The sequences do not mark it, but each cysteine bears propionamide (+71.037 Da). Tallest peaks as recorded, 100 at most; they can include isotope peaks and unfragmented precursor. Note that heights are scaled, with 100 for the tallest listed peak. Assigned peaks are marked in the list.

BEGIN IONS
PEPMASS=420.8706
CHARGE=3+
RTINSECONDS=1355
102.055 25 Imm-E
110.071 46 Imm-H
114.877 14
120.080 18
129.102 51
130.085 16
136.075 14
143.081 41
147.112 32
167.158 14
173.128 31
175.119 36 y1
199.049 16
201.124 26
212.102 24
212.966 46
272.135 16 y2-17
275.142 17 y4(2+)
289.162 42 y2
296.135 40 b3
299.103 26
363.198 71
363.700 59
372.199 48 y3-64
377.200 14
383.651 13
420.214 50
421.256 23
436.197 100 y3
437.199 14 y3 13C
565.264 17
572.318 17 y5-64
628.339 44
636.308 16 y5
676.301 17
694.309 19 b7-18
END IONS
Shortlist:
  TGHLSESLM(ox)NR [0.99]
Mods: oxidation on M9 | Molecular formula: C50H85N17O19S | Calculated monoisotopic mass: 1259.5928 Da | Precursor error: -2.3 ppm | Explained intensity: 39% | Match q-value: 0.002 | Protein: FAST kinase domain-containing protein 4 (TBRG4, Q3SZK4) | Protein's organism: Bos taurus | Neutral mass: 1259.590 Da | Order taken from the database: T1-H3, L4-E6

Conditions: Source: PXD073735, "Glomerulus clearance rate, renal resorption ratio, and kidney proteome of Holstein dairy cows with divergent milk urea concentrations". Sample origin: Bos taurus. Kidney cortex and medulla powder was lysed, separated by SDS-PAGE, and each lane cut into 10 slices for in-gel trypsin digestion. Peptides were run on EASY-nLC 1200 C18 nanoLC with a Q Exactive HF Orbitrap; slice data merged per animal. Conditions of this sample: strain: German Holstein; material: kidney cortex and medulla; medium: total mixed ration, 15% crude protein. Protease used: trypsin. The instrument in this experiment was Q Exactive HF.